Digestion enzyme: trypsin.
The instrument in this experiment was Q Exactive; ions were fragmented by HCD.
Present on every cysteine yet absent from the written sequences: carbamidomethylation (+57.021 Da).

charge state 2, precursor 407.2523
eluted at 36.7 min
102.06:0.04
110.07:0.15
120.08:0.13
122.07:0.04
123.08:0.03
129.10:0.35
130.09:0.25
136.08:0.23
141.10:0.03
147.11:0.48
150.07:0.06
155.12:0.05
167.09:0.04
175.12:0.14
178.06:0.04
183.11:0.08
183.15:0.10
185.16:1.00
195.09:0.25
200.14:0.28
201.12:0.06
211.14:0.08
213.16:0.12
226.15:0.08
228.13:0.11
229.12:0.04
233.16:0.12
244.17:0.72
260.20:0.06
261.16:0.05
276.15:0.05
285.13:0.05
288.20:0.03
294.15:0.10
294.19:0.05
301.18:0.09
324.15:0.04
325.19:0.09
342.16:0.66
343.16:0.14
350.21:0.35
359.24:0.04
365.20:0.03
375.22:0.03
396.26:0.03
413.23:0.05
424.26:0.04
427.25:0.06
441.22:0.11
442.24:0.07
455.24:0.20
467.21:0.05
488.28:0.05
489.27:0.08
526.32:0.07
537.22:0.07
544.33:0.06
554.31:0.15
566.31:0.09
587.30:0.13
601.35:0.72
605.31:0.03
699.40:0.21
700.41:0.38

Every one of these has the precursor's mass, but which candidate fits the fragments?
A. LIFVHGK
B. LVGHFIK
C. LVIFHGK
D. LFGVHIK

Best fit: B

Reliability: near certain
Matched peaks:
H immonium: 110.07
F immonium: 120.08
y1-H2O: 129.10
y1-NH3: 130.09
y1: 147.11
a2: 185.16
b2: 213.16
y2: 260.20
int(VGH): 294.15
y5++: 301.18
int(GHF): 342.16
int(VGHF): 441.22
int(GHFI): 455.24
y4-H2O: 526.32
y4: 544.33
b5: 554.31
y5: 601.35
y6: 700.41